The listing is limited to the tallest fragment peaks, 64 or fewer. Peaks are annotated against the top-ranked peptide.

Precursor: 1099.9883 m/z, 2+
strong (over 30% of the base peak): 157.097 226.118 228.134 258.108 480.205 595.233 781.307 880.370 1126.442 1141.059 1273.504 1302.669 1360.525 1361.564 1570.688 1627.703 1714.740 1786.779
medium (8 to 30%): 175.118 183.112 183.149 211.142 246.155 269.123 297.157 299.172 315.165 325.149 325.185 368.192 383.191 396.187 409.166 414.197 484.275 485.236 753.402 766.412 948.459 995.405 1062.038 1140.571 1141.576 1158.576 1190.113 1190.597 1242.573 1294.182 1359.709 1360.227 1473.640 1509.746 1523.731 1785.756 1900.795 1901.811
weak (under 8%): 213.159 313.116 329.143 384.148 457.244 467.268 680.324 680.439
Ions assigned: 175.118 y1, 409.166 y3, 480.205 y4, 595.233 y5, 781.307 y6, 880.370 y7, 995.405 y8, 1126.442 y9, 1273.504 y10, 1360.525 y11, 1473.640 y12, 1570.688 y13, 1627.703 y14, 1714.740 y15, 1785.756 y16, 1900.795 y17, 157.097 b2, 228.134 b3, 299.172 b4, 414.197 b5, 485.236 b6, 396.187 b5-H2O, 183.149 internal PL-CO, 211.142 internal PL, 258.108 internal AAD, 329.143 internal AADA
Plausible peptides: {"GVAADASGPLSFMDVWDAMCR": "confident, 99%"}
Mods: none
Elemental formula: C94H143N25O30S3
Precursor mass error: +1.2 ppm
Observed mass: 2197.962 Da

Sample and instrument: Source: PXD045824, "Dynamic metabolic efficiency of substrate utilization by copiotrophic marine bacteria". Species listed for the study: Alteromonas macleodii and Ruegeria pomeroyi DSS-3. Digestion of the proteins employed trypsin. Instrument of acquisition: Orbitrap Fusion.